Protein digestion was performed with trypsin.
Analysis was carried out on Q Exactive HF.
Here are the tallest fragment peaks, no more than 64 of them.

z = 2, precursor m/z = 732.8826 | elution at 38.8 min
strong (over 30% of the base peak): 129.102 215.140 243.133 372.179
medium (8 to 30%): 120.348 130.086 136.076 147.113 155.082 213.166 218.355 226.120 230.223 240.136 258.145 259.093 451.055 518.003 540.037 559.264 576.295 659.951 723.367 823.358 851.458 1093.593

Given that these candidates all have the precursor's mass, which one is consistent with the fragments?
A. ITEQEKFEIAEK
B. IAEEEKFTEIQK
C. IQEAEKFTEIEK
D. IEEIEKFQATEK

D; IEEIEKFQATEK.

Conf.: 0.99
Fragment matches: 129.10: y1-H2O | 130.09: y1-NH3 | 147.11: y1 | 215.14: a2 | 243.13: b2 | 258.15: y2-H2O | 259.09: int EE | 372.18: b3 | 559.26: y5-NH3 | 576.30: y5 | 723.37: y6 | 851.46: y7 | 1093.59: y9